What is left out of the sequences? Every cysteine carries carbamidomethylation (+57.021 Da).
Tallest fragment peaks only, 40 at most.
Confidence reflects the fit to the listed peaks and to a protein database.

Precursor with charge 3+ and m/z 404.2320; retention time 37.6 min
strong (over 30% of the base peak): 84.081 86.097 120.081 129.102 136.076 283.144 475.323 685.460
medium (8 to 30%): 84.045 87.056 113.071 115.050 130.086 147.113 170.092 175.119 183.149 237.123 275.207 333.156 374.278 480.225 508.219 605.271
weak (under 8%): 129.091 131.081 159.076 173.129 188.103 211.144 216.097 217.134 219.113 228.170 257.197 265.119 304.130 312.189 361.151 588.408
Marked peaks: 147.113 -> y(1), 275.207 -> y(2), 374.278 -> y(3), 475.323 -> y(4), 588.408 -> y(5), 685.460 -> y(6), 115.050 -> b(2), 216.097 -> b(3), 129.102 -> y(1)-H2O, 130.086 -> y(1)-NH3, 257.197 -> y(2)-H2O, 361.151 -> b(4)-H2O, 508.219 -> b(5)-H2O, 605.271 -> b(6)-H2O, 87.056 -> a(2), 188.103 -> a(3), 131.081 -> GT-CO internal, 159.076 -> GT internal, 183.149 -> PL-CO internal, 211.144 -> PL internal, 228.170 -> VK internal, 237.123 -> TY-CO internal, 265.119 -> TY internal, 312.189 -> PLT internal, 84.081 -> immonium K-NH3, 86.097 -> immonium L/I, 120.081 -> immonium F, 136.076 -> immonium Y
Candidate sequences:
* GGTYFPLTVKK, confident, 99%
Modifications: none; Chemical formula: C58H91N13O15; Error: -1.3 ppm; Intensity explained: 82%; Stretches of unproven order: Y4-F5

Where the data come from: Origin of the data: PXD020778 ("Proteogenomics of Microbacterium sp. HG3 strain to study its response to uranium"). The material is from Microbacterium sp. Conditions of this sample: strain: HG3. The enzyme used for digestion was trypsin. Mass spectrometer used: Q Exactive HF.